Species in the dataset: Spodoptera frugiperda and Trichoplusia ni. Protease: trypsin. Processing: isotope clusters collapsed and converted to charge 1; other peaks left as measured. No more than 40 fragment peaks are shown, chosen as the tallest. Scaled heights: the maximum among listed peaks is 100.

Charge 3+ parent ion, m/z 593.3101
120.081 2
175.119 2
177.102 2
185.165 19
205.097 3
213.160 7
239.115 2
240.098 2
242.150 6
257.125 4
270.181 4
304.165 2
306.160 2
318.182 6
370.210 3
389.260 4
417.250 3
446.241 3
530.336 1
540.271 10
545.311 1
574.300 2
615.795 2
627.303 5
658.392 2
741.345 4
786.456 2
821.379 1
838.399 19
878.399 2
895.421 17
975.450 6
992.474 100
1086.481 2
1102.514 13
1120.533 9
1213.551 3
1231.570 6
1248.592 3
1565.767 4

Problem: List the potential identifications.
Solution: LVGFLQQPGPNSPHMR
Probability: 99%

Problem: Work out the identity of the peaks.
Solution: {"y1": 175.119, "y2": 306.160, "y4": 540.271, "y5": 627.303, "y6": 741.345, "y7": 838.399, "y8": 895.421, "y9": 992.474, "y10": 1120.533, "y11": 1248.592, "y14": 1565.767, "b2": 213.160, "b3": 270.181, "b4": 417.250, "b5": 530.336, "b6": 658.392, "b7": 786.456, "y7-NH3": 821.379, "y8-NH3": 878.399, "y9-NH3": 975.450, "y10-H2O": 1102.514, "y11-NH3": 1231.570, "y11-H2O++": 615.795, "a2": 185.165, "GF-CO internal": 177.102, "GF internal": 205.097, "LQ internal": 242.150, "QQ internal": 257.125, "VGF internal": 304.165, "GFL internal": 318.182, "LQQ internal": 370.210, "GFLQ internal": 446.241, "Imm-F": 120.081}

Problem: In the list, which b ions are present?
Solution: b2, b3, b4, b5, b6 and b7.

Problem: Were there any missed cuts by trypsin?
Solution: None.

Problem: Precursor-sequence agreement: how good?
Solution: m/z calculated: 593.3104. Resulting error: -0.5 ppm.

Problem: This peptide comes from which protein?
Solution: Protein DEK (LOC113494226, A0A7E5VIU7, Trichoplusia ni), residues 321 to 336.